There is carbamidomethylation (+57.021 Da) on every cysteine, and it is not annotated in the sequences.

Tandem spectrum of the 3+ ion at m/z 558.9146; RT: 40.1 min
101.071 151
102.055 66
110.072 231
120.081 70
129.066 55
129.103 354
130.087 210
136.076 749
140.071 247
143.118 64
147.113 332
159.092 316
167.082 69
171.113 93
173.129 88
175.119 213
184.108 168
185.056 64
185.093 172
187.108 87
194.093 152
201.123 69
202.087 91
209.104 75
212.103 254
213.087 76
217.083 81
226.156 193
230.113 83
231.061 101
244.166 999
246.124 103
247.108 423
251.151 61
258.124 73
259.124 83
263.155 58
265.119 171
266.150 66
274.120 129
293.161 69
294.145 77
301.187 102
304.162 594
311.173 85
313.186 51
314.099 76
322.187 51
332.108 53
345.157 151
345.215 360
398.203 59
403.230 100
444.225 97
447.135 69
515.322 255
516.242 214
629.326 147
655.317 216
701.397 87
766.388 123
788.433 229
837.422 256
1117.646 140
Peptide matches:
* EYDDTDVAHLPDER (prob. 0.90)
Mods: none
Explained intensity: 28%
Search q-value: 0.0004
Residues the ladder does not order: E1-V7, P11-D12
Identified fragments: 102.055 (a1); 110.072 (imm(H)); 136.076 (imm(Y)); 175.119 (y1); 265.119 (a2); 304.162 (y2); 314.099 (int DDT-H2O); 322.187 (int AHL); 332.108 (int DDT); 447.135 (int DDTD); 516.242 (y4); 629.326 (y5); 766.388 (y6); 837.422 (y7)
Likely also present: QTVSWAVTPK (2+, m/z 558.81): 147.113 (y1); 230.113 (b2); 244.166 (y2); 345.215 (y3); 515.322 (y5); 701.397 (y6); 788.433 (y7)

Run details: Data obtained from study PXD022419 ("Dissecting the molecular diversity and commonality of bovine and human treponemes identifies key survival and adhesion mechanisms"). Experimental condition: material: cell pellet. Proteolytic enzyme: trypsin. The data come from Q Exactive.